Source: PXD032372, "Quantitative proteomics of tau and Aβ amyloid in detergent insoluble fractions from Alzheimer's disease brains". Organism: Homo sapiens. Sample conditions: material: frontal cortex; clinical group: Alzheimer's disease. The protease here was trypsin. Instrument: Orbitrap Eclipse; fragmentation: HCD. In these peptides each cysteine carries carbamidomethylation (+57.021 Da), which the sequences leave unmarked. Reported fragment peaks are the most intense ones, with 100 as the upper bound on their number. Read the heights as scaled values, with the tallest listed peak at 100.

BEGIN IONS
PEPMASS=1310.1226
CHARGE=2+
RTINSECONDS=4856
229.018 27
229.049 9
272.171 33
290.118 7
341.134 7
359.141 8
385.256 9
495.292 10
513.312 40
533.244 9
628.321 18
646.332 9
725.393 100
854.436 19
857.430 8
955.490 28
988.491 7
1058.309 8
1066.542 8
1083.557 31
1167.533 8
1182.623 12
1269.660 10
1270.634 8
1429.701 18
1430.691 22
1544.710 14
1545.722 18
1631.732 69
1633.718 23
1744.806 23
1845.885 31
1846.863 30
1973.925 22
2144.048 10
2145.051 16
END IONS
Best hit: AMSSVGIQTISDCSVQTEPDQLPR
P(correct): 0.99
Could also be: none found
Molecular formula: C107H179N31O41S2
Calculated mass: 2618.2316 Da
Mass error: -0.4 ppm
Intensity explained: 78%
Neutral mass: 2618.231 Da
Stretches of unproven order: A1-S3, S4-V5, P19-D20, P23-R24
Fragment assignments:
272.171  y2
290.118  b3
359.141  b4-H2O
385.256  y3
513.312  y4
533.244  b6
628.321  b7-H2O
646.332  b7
725.393  y6
854.436  y7
857.430  b9-H2O
955.490  y8
1066.542  y9-NH3
1083.557  y9
1182.623  y10
1269.660  y11
1429.701  y12
1544.710  y13
1545.722  y13 iso1
1631.732  y14
1744.806  y15
1845.885  y16
1973.925  y17
2144.048  y19
2145.051  y19 iso1